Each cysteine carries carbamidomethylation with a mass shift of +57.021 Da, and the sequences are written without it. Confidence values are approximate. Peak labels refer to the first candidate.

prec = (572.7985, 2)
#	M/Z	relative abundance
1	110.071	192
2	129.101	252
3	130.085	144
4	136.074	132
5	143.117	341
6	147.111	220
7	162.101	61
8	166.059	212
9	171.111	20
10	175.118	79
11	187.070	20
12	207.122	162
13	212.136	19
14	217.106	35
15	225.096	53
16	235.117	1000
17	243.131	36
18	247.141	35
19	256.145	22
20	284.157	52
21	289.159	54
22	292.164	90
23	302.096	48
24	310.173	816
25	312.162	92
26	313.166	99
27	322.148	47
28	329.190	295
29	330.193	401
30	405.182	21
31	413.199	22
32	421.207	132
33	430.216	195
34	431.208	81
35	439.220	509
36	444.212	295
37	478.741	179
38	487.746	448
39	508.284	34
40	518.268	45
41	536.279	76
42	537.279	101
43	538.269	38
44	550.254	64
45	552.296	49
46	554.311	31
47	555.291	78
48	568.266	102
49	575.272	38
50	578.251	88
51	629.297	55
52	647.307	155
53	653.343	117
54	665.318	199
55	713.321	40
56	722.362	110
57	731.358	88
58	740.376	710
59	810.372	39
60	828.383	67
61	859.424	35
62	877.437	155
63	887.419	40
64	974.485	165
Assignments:
147.111  y1 +K
310.173  y2 +Y
552.296  y4 +LE
653.343  y5 +T
740.376  y6 +S
877.437  y7 +H
974.485  y8 +P
487.746  y8²⁺
171.111  b2 +GI
129.101  y1-H2O
130.085  y1-NH3
292.164  y2-H2O
421.207  y3-H2O
722.362  y6-H2O
859.424  y7-H2O
430.216  y7-H2O²⁺
478.741  y8-H2O²⁺
143.117  a2
207.122  int. PH-CO
225.096  int. HS
235.117  int. PH
243.131  int. LE
322.148  int. PHS
431.208  int. STLE
536.279  int. PHSTL
665.318  int. PHSTLE
110.071  Imm-H
136.074  Imm-Y
Possible peptides:
* GIPHSTLEYK (confident, 99%)
Calculated mass: 1143.5924 Da | Matched intensity: 64% | Stretches of unproven order: G1-I2, L7-E8

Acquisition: Organism of origin: Homo sapiens. Fragmented using HCD.